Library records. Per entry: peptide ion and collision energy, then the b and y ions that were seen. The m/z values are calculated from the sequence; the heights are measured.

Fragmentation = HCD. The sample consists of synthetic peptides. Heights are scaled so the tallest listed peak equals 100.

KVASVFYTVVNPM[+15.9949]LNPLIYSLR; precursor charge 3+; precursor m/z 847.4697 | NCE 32
175.119;14(y1) 228.171;3(b2) 288.203;3(y2) 299.208;3(b3)
375.235;13(y3) 431.263;11(y7 2+) 448.747;4(b8 2+) 485.308;10(b5)
488.285;3(y8 2+) 538.298;30(y4) 547.816;3(b10 2+) 632.377;12(b6)
651.382;18(y5) 653.364;6(b12 2+) 666.871;32(y11 2+) 764.466;7(y6)
795.440;13(b7) 861.519;100(y7) 896.488;19(b8) 975.562;45(y8)
995.556;23(b9) 1088.646;34(y9) 1094.625;21(b10) 1208.667;17(b11)
1235.682;6(y10) 1332.734;19(y11) 1446.777;4(y12)

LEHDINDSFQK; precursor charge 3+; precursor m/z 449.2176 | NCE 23
147.113;45(y1) 275.171;19(y2) 361.677;43(b6 2+) 419.190;47(b7 2+)
422.240;57(y3) 426.217;20(y7 2+) 495.220;59(b4) 509.272;75(y4)
608.304;44(b5) 616.781;35(y10 2+) 624.299;100(y5) 722.347;21(b6)
738.342;29(y6)

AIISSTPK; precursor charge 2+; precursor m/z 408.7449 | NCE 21
147.113;2(y1) 185.128;36(b2) 244.166;5(y2) 298.213;4(b3)
316.684;14(y6 2+) 345.213;1(y3) 373.226;3(y7 2+) 385.245;1(b4)
432.245;4(y4) 519.277;34(y5) 573.324;1(b6) 632.361;100(y6)
745.445;1(y7)

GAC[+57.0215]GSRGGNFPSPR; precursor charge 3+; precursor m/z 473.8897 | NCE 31
129.066;13(b2) 175.119;3(y1) 228.632;15(y4 2+) 272.172;5(y2)
289.096;5(b3) 302.166;3(y5 2+) 359.204;9(y3) 409.172;1(b9 2+)
456.257;64(y4) 482.706;1(b10 2+) 494.260;2(y9 2+) 537.776;8(y10 2+)
566.286;96(y11 2+) 589.251;1(b6) 603.325;4(y5) 646.302;100(y12 2+)
681.820;1(y13 2+) 703.294;1(b8) 717.368;1(y6) 774.389;1(y7)
817.337;11(b9) 831.411;3(y8) 964.405;2(b10)

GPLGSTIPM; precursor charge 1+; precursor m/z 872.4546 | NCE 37
155.081;63(b2) 247.111;100(y2) 268.166;92(b3) 325.187;52(b4)
412.219;18(b5) 513.267;8(b6)

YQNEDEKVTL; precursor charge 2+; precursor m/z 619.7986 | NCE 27
132.102;14(y1) 233.150;69(y2) 292.129;100(b2) 332.218;3(y3)
406.172;11(b3) 454.193;2(b7 2+) 460.313;12(y4) 474.238;1(y8 2+)
503.727;8(b8 2+) 535.215;8(b4) 538.267;11(y9 2+) 554.251;22(b9 2+)
589.356;11(y5) 650.242;6(b5) 704.383;15(y6) 779.284;7(b6)
833.425;13(y7) 907.379;10(b7) 947.468;80(y8) 1006.448;32(b8)
1075.527;3(y9) 1107.495;6(b9)

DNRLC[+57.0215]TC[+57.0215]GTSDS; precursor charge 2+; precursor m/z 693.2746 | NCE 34
106.050;34(y1) 221.077;71(y2) 230.077;8(b2) 308.109;35(y3)
380.674;8(b6 2+) 386.178;73(b3) 409.157;10(y4) 460.689;5(b7 2+)
466.178;11(y5) 489.200;14(b8 2+) 499.262;68(b4) 539.724;17(b9 2+)
626.209;14(y6) 659.293;100(b5) 727.256;8(y7) 760.341;72(b6)
920.371;66(b7) 977.393;59(b8) 1078.440;51(b9) 1156.472;2(y10)
1165.472;25(b10) 1280.499;5(b11)

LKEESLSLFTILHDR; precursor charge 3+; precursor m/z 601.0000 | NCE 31
175.119;35(y1) 214.106;9(y3 2+) 242.186;33(b2) 270.648;14(y4 2+)
290.146;16(y2) 327.190;12(y5 2+) 371.229;15(b3) 377.714;19(y6 2+)
394.213;4(b7 2+) 427.205;71(y3) 450.755;2(b8 2+) 451.248;17(y7 2+)
500.271;5(b4) 507.790;6(y8 2+) 540.289;100(y4) 551.306;14(y9 2+)
574.814;7(b10 2+) 607.848;6(y10 2+) 651.364;14(y11 2+) 653.373;49(y5)
700.388;9(b6) 715.886;15(y12 2+) 754.421;78(y6) 756.427;8(b13 2+)
780.407;52(y13 2+) 813.940;2(b14 2+) 844.454;12(y14 2+) 900.504;21(b8)
901.489;57(y7) 1014.573;13(y8) 1047.572;8(b9) 1101.605;18(y9)
1148.620;9(b10) 1214.689;2(y10) 1261.704;2(b11) 1301.721;4(y11)

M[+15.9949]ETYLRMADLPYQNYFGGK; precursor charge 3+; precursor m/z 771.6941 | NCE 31
147.113;10(y1) 204.134;9(y2) 261.156;37(y3) 277.085;35(b2)
378.133;13(b3) 405.694;8(b6 2+) 408.224;31(y4) 488.730;2(y8 2+)
506.733;2(b8 2+) 537.256;87(y9 2+) 564.247;50(b9 2+) 571.287;22(y5)
593.798;7(y10 2+) 620.789;3(b10 2+) 669.315;7(b11 2+) 685.330;37(y6)
810.381;3(b6) 813.389;56(y7) 830.401;3(y14 2+) 886.943;6(y15 2+)
941.422;3(b7) 968.475;18(y16 2+) 976.452;54(y8) 1012.459;3(b8)
1018.999;25(y17 2+) 1073.505;100(y9) 1083.520;7(y18 2+) 1127.486;68(b9)
1186.589;13(y10) 1240.570;44(b10) 1301.616;2(y11)

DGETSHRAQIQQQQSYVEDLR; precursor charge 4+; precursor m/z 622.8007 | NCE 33
173.056;4(b2) 175.119;18(y1) 288.203;100(y2) 302.098;4(b3)
403.230;18(y3) 408.530;7(b11 3+) 451.216;11(b12 3+) 491.720;32(b9 2+)
493.903;7(b13 3+) 532.273;63(y4) 548.263;38(b10 2+) 565.600;4(b15 3+)
612.292;88(b11 2+) 631.341;89(y5) 676.321;63(b12 2+) 740.350;45(b13 2+)
794.404;59(y6) 804.380;18(b14 2+) 847.896;13(b15 2+) 881.436;67(y7)
982.434;13(b9) 1009.495;16(y8) 1095.518;12(b10) 1223.576;10(b11)
1351.635;3(b12)

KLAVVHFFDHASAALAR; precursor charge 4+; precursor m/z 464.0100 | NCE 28
175.119;9(y1) 180.124;1(y3 2+) 242.186;2(b2) 246.156;8(y2)
251.161;1(y5 2+) 294.677;3(y6 2+) 313.223;1(b3) 324.713;10(b6 2+)
359.240;19(y3) 398.247;2(b7 2+) 398.725;12(y8 2+) 398.885;22(b10 3+)
412.292;6(b4) 422.565;6(b11 3+) 430.277;39(y4) 448.227;14(y12 3+)
451.575;9(b12 3+) 456.238;7(y9 2+) 475.254;4(b13 3+) 481.249;6(y13 3+)
498.933;1(b14 3+) 501.314;47(y5) 511.360;12(b5) 514.272;6(y14 3+)
529.295;18(b9 2+) 537.951;25(y15 3+) 575.646;20(y16 3+) 588.346;100(y6)
597.825;14(b10 2+) 603.307;42(y11 2+) 633.343;2(b11 2+) 648.419;4(b6)
659.383;29(y7) 671.836;25(y12 2+) 676.859;2(b12 2+) 712.378;4(b13 2+)
721.370;13(y13 2+) 747.896;2(b14 2+) 770.905;7(y14 2+) 796.442;5(y8)
806.423;3(y15 2+) 911.469;5(y9) 1057.583;4(b9) 1058.538;5(y10)
1205.606;2(y11)

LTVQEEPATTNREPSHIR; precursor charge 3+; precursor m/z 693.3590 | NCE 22
215.139;19(b2) 314.207;3(b3) 442.266;13(b4) 571.309;5(b5)
689.863;66(y12 2+) 700.351;9(b6) 754.384;47(y13 2+) 818.906;95(y14 2+)
882.935;100(y15 2+) 932.469;73(y16 2+) 982.993;11(y17 2+)

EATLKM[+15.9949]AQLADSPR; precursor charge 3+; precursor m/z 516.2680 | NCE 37
175.119;20(y1) 201.087;8(b2) 272.172;13(y2) 302.135;2(b3)
359.204;84(y3) 474.231;58(y4) 545.268;100(y5) 566.793;7(y10 2+)
623.335;6(y11 2+) 658.352;65(y6) 690.349;2(b6) 761.386;2(b7)
786.410;9(y7) 857.448;14(y8) 889.445;2(b8) 1004.483;4(y9)

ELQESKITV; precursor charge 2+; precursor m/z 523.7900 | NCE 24
118.086;49(y1) 219.134;100(y2) 243.134;32(b2) 332.218;6(y3)
358.185;1(b6 2+) 371.193;15(b3) 402.727;65(y7 2+) 414.727;2(b7 2+)
459.269;13(y8 2+) 460.313;23(y4) 465.251;19(b8 2+) 500.235;8(b4)
547.345;59(y5) 587.267;5(b5) 676.388;94(y6) 715.362;9(b6)
804.446;65(y7) 828.446;40(b7) 917.530;1(y8) 929.494;23(b8)